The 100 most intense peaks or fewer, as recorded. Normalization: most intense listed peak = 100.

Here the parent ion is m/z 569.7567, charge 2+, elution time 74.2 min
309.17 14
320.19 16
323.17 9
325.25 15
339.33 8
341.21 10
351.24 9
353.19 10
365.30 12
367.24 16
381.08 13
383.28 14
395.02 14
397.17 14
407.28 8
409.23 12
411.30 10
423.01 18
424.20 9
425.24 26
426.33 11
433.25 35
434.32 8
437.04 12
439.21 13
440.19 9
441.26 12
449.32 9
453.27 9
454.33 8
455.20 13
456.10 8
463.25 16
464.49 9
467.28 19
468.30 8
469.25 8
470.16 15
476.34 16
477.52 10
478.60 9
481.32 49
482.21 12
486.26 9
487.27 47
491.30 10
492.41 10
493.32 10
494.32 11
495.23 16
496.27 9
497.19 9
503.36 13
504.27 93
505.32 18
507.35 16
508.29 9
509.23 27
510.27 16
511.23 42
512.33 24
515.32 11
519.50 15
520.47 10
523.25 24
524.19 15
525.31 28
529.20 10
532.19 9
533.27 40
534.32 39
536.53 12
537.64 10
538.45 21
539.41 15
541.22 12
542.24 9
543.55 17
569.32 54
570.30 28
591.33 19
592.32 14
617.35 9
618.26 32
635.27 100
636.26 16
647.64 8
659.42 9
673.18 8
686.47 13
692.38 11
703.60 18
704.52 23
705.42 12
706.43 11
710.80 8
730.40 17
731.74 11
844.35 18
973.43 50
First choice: [Carbamidomethyl]-FDLAPENEF [50%]; else FD[Carbamidomethyl]LAPENEF [25%]
Localization is not certain.
Observed mass: 1137.499 Da
Interpreted peaks under the best match: [(409.23, "y_3+"), (635.27, "y_5+"), (320.19, "b_2+"), (433.25, "b_3+"), (504.27, "b_4+"), (730.40, "b_6+"), (844.35, "b_7+"), (973.43, "b_8+"), (618.26, "y_5-NH3+"), (486.26, "b_4-H2O+"), (434.32, "b_3+ 13C"), (505.32, "b_4+ 13C"), (636.26, "y_5+ 13C")]

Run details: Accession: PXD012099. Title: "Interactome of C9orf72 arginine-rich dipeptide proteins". Species of origin: Drosophila melanogaster. Tandem affinity purification (protein G/streptavidin GSTAP tag, TEV cleavage) of dipeptide proteins from fly heads; trypsin digestion; C8 tip cleanup; nanoLC C18 90 min gradient; LTQ Orbitrap Velos top-15 DDA with CID; Mascot search. The sample: material: brain (adult neurons); genotype: elavGS-driven polyPR (90-100 repeats) with GSTAP tag; treatment: bait: polyPR; extract: tandem affinity purification (GSTAP). Proteolytic enzyme: trypsin. Peptides were fragmented with CID and the spectra were recorded on LTQ Orbitrap Velos. The fragment scans are low resolution (about ±0.5 m/z).